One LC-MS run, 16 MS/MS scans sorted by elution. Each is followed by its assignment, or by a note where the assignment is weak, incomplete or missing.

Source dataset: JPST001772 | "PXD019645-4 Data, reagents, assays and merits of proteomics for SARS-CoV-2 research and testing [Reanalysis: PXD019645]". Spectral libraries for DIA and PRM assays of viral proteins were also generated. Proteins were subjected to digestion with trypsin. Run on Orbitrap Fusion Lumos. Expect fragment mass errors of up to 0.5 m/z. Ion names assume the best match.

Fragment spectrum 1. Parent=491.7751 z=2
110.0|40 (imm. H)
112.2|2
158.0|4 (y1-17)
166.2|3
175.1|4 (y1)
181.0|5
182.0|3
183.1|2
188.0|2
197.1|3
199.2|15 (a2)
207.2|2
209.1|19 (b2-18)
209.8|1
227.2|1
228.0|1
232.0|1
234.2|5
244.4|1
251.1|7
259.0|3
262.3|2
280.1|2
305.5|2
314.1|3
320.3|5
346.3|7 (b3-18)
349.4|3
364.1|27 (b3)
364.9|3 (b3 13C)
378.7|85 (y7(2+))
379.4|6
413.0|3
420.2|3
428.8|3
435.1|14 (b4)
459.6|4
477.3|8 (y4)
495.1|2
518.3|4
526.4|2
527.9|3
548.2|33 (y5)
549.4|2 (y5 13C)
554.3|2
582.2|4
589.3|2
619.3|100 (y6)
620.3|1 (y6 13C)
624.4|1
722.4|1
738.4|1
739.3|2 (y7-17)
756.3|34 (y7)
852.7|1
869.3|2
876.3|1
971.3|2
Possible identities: {"LLHAAQSSR": 0.99}
Modified residues: none
Formula: C41H71N15O13
Error: +0.1 ppm
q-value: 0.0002

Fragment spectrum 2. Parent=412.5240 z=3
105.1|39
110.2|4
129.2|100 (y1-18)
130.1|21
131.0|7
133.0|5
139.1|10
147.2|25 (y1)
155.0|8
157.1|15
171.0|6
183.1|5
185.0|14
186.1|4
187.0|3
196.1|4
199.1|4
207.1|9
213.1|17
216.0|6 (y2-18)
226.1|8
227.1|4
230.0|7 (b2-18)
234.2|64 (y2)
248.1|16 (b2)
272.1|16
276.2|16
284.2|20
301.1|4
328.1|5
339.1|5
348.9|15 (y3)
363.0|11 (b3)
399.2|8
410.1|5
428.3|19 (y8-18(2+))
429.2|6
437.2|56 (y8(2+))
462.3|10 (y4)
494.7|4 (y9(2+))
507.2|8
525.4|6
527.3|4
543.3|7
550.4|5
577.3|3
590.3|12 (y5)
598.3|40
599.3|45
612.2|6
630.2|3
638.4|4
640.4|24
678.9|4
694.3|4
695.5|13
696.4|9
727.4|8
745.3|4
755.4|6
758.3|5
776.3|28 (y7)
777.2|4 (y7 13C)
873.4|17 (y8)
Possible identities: {"SC[+57.0215]DPGEKLDSK": 0.99}
Modified residues: carbamidomethylation on C2
Formula: C49H82N14O21S
Error: +0.2 ppm
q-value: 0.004

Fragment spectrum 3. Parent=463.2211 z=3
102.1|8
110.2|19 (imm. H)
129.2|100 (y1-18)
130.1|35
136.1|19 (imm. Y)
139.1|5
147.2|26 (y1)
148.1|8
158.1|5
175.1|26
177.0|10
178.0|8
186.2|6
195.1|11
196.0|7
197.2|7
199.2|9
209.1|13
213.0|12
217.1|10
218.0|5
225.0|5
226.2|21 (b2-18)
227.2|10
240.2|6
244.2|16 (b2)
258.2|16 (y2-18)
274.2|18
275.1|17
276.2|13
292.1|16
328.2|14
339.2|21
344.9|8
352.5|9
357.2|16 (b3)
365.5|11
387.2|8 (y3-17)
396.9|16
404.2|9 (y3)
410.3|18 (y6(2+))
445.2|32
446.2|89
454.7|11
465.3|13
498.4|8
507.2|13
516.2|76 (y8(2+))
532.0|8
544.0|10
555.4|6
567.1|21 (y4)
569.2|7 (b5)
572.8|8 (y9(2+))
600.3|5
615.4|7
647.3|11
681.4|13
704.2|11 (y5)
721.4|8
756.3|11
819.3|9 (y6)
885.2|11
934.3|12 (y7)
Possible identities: {"DKLPDDHYQEK": 0.99}
Modified residues: none
Formula: C60H90N16O22
Error: -0.1 ppm
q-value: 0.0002

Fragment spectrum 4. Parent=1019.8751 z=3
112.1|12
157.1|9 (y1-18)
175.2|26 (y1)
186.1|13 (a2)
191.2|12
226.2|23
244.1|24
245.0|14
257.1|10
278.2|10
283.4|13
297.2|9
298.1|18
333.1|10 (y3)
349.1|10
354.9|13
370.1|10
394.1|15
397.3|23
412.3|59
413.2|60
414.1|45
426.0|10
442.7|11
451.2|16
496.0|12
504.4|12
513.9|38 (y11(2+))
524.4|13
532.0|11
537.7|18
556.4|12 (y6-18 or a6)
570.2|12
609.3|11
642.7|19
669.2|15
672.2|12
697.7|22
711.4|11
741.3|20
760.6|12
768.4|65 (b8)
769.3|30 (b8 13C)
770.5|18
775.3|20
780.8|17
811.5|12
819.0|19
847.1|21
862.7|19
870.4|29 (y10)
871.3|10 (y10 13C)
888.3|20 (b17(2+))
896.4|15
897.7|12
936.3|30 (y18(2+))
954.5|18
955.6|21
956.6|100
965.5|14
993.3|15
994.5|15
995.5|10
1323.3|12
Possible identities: {"RGAEGILAPQPPPPQQHQERPGAAAIGSAR": 0.90}
Modified residues: none
Formula: C131H213N45O40
Error: +0.6 ppm
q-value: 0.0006

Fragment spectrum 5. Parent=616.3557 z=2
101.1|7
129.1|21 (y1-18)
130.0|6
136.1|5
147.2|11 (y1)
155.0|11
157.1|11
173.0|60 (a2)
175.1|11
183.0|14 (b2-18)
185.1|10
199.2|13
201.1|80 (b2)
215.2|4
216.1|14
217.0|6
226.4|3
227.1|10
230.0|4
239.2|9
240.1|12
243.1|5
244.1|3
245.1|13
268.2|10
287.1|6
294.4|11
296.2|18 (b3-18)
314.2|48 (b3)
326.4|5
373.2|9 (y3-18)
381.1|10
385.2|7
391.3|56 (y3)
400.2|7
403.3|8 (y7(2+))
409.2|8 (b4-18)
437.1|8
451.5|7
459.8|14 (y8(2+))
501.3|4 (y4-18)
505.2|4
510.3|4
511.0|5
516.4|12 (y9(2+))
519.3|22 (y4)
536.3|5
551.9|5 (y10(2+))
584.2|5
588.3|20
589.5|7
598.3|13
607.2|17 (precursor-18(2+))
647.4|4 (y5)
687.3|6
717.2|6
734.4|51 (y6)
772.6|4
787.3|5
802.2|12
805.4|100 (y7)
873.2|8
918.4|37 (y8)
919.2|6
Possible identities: {"EALLASQKPFK": 0.99}
Modified residues: none
Formula: C57H94N14O16
Error: -0.3 ppm
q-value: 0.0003

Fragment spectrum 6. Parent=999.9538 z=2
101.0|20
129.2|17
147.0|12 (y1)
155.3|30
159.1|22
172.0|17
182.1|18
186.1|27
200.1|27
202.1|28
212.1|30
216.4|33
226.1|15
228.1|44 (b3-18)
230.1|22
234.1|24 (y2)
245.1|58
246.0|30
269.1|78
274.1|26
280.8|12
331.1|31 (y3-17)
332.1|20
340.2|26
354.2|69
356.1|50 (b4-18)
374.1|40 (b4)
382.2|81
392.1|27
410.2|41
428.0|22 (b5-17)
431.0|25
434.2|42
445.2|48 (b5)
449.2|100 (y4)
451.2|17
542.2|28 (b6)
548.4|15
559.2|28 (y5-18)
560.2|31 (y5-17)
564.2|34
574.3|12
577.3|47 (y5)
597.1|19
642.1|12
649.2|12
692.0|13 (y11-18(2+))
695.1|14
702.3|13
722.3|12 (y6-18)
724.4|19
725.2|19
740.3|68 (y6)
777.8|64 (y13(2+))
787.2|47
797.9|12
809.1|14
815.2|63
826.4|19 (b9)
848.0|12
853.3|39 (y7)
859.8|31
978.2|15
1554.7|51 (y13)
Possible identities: {"SGTQAPGNLC[+57.0215]C[+57.0215]LYQTNSK": 0.99}
Modified residues: carbamidomethylation on C10 and carbamidomethylation on C11
Formula: C81H131N25O30S2
Error: -0.2 ppm
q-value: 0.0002

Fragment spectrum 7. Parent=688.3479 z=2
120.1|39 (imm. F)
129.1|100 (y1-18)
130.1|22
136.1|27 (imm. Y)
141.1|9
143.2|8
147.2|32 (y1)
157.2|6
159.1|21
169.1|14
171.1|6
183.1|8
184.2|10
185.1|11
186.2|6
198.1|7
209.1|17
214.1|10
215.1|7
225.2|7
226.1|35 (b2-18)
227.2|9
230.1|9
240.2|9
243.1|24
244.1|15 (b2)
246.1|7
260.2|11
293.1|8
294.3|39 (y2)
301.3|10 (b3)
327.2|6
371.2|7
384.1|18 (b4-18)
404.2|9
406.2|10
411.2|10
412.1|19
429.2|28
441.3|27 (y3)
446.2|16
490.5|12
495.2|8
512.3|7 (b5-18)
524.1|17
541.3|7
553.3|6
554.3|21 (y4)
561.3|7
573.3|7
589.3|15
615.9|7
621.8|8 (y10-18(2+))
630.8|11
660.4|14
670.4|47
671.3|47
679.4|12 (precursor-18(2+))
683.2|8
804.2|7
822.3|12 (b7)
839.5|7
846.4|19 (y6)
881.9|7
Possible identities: {"DKGTQYELFFK": 0.99}
Modified residues: none
Formula: C65H94N14O19
Error: -0.5 ppm
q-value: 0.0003

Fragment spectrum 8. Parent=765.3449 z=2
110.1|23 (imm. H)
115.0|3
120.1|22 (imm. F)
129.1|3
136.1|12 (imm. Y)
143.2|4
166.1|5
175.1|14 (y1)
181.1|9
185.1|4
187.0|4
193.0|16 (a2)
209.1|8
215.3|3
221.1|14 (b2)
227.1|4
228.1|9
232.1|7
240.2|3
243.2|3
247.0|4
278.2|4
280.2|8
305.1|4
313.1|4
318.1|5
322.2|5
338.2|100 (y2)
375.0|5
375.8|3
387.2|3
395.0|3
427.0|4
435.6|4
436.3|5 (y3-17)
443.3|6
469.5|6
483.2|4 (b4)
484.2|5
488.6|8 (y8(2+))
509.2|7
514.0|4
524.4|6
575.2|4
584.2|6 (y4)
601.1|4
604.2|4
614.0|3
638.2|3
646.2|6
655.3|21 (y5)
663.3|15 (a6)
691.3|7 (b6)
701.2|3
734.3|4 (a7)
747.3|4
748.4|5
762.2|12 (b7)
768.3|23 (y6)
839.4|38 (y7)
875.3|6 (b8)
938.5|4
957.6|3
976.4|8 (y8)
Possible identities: {"GYFDAHALAMDYR": 0.99}
Modified residues: none
Formula: C69H96N18O20S
Error: -1.1 ppm
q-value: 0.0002

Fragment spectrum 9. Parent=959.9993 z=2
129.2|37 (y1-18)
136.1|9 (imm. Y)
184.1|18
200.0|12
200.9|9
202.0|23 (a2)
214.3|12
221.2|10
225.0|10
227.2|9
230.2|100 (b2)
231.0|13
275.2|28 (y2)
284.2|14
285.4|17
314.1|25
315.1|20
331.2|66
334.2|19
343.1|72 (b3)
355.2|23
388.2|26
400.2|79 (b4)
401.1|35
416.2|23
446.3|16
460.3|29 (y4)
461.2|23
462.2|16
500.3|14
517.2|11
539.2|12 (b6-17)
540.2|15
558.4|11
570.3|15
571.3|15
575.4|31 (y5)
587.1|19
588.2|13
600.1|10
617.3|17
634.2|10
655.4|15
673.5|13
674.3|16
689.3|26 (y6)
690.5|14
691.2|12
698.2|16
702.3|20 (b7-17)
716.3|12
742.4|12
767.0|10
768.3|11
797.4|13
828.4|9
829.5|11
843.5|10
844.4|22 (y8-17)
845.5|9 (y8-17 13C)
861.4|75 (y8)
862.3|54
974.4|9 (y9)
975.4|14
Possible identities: {"NDLGVGYLLIGDNDNAKK": 0.99}
Modified residues: none
Formula: C83H135N23O29
Error: +2.3 ppm
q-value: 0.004

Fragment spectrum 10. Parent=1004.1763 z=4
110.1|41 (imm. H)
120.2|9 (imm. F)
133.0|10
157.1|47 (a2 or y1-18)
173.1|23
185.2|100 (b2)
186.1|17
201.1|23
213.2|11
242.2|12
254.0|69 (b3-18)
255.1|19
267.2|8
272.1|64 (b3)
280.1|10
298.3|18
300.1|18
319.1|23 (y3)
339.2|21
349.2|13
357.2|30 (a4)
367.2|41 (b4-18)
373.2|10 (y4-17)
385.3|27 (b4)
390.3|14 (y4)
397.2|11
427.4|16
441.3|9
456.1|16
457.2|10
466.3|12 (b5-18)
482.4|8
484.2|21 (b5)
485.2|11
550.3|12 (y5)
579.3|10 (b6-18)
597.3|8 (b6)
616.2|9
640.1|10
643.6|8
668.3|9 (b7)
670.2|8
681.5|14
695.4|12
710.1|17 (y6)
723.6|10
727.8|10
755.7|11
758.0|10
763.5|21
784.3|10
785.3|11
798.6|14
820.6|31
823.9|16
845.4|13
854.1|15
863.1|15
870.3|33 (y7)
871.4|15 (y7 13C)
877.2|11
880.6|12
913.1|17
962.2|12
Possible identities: {"SPSIVLADADMEHAVEQC[+57.0215]HEALFFNM[+15.9949]GQC[+57.0215]C[+57.0215]C[+57.0215]AGSR": 0.65, "SPSIVLADADM[+15.9949]EHAVEQC[+57.0215]HEALFFNMGQC[+57.0215]C[+57.0215]C[+57.0215]AGSR": 0.25}
Too few site-determining ions to place the modification firmly.

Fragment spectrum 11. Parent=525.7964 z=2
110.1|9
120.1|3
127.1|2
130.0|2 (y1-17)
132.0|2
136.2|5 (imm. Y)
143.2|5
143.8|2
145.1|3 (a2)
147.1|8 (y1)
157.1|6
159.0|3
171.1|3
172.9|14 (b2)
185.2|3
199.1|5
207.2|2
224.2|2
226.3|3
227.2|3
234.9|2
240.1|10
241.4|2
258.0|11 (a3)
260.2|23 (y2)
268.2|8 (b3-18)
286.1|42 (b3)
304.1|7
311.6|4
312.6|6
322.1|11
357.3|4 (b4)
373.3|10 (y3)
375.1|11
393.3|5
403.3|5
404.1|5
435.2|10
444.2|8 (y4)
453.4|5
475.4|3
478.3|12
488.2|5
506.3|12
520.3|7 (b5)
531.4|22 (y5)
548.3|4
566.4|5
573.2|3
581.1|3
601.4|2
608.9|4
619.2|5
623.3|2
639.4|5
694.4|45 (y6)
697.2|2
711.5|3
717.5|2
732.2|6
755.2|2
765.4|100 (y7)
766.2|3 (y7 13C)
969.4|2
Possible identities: {"DGLAYSALLK": 0.99}
Modified residues: none
Formula: C48H79N11O15
Error: +2.4 ppm
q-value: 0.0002

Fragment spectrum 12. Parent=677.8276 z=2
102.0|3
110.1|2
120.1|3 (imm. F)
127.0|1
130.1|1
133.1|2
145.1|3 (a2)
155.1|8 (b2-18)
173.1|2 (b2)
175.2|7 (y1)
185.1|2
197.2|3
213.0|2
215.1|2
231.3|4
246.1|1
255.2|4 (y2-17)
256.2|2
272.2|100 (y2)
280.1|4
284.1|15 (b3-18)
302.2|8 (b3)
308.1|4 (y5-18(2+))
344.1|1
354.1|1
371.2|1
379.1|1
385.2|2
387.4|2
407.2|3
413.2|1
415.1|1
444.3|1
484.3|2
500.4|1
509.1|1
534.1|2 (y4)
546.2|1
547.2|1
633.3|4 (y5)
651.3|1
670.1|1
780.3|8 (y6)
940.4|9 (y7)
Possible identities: {"ATEIC[+57.0215]FVFDPR": 0.99}
Modified residues: carbamidomethylation on C5
Formula: C61H91N15O18S
Error: +1.4 ppm
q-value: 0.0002

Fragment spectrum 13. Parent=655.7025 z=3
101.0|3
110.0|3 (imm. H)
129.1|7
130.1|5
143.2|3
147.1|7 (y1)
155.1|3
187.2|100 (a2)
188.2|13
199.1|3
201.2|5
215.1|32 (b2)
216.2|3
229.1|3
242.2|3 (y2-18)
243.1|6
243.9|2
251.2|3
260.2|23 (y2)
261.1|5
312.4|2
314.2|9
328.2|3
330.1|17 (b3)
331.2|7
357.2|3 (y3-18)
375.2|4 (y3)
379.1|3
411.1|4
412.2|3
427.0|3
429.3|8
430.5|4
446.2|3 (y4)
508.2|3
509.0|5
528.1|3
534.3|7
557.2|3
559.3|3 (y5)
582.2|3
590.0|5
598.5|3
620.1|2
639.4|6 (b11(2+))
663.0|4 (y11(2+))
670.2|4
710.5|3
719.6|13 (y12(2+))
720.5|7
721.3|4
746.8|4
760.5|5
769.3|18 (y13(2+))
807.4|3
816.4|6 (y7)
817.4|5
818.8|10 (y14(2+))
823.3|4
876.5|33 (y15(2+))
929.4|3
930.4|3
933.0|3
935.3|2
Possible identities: {"TLDVVLEEHLKEIADLK": 0.99}
Modified residues: none
Formula: C88H149N21O29
Error: +1.4 ppm
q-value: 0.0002

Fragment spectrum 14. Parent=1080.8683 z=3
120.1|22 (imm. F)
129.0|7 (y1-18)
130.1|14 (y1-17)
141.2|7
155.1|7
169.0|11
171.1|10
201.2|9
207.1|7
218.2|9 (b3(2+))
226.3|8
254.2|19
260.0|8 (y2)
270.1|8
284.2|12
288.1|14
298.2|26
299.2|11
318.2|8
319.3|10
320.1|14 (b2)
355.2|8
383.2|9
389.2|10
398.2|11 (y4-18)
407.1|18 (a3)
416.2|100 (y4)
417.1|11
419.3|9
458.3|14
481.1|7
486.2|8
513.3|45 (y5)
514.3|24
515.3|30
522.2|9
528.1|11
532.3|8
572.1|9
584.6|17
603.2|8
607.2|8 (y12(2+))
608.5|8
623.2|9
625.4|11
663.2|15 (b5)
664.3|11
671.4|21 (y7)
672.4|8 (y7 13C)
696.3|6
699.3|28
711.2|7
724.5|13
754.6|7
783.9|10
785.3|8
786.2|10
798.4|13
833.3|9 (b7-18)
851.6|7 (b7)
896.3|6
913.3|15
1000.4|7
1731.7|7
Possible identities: {"YRDLDSTFSSLGASDDPAELSTQLSAPGVLK": 0.90}
Modified residues: none
Formula: C140H222N36O52
Error: -0.1 ppm
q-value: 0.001

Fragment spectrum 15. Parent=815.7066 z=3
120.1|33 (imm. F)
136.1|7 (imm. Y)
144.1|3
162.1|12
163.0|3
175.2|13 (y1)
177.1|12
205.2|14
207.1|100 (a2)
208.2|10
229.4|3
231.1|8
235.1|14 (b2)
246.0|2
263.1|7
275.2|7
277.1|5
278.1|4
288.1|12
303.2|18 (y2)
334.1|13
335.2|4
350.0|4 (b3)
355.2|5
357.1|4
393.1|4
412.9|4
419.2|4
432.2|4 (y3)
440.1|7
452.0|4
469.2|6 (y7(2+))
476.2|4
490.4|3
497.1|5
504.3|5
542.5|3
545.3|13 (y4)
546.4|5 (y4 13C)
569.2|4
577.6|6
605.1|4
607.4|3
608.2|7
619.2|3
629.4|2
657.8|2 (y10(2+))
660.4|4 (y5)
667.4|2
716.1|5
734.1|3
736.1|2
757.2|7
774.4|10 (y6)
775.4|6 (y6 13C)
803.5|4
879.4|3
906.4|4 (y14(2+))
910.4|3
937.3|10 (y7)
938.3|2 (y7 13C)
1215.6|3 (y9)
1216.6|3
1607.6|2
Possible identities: {"SFDDGLGFEYVMFYNDIEKR": 0.99}
Modified residues: none
Formula: C112H157N25O35S
Error: -0.6 ppm
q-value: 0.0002

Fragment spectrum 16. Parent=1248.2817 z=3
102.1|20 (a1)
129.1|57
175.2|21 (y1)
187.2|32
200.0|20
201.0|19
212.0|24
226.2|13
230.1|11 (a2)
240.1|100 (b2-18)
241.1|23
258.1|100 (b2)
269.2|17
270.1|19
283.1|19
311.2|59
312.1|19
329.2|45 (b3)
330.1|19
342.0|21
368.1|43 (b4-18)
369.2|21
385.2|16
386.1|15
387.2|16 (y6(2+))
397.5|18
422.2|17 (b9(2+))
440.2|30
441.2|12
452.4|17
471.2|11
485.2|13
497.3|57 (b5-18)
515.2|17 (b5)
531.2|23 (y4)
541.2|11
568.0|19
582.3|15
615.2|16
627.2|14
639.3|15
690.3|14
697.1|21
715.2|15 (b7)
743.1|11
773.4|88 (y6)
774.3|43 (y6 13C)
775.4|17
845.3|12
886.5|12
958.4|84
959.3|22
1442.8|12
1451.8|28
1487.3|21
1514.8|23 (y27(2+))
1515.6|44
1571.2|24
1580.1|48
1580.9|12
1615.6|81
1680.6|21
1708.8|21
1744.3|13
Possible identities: {"EQAGEAEGAQAVTQLMVDRLPQFVQSADLEVQER": 0.90}
Modified residues: none
Formula: C158H256N46O57S
Error: -0.9 ppm
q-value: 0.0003